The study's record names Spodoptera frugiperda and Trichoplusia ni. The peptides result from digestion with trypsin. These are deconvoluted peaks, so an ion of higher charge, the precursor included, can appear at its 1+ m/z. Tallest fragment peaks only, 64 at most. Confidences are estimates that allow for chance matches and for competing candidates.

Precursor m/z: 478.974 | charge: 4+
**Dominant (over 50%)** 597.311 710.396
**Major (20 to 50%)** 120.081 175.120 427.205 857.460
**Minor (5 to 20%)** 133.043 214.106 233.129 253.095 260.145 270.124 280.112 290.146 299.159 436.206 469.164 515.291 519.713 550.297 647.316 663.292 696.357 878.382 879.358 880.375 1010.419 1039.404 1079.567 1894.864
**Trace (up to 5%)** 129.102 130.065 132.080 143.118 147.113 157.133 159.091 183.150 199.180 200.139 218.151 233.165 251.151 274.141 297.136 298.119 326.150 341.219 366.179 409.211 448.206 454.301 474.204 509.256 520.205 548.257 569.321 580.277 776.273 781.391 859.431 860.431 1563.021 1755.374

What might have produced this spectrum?
QWIHDTDC(+57.02)FLGLHDR - high

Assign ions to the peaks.
597.311 y5 | 710.396 y6 | 120.081 immonium F | 427.205 y3 | 857.460 y7 | 175.120 y1 | 214.106 y3++ | 133.043 immonium C(cam) | 879.358 b7-NH3 | 290.146 y2 | 299.159 y5++ | 663.292 b5-NH3 | 519.713 b8-H2O++ | 253.095 internal HD | 1039.404 b8-NH3 | 878.382 b7-H2O | 520.205 b8-NH3++ | 297.136 b2-H2O | 251.151 internal IH | 509.256 y8++ | 298.119 b2-NH3 | 548.257 b4-NH3 | 274.141 b4-H2O++ | 366.179 internal IHD | 159.091 immonium W

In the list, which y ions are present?
y1, y2, y3, y5, y6, y7 and y8.

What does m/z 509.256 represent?
The peak at m/z 509.256 is the ion y8++, which here means the last 8 residues (CFLGLHDR), charge 2+.

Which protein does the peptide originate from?
Importin-7 isoform X1 (LOC113508374, A0A7E5X1V3, Trichoplusia ni), residues 818 to 832.

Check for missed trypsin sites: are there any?
Zero missed sites.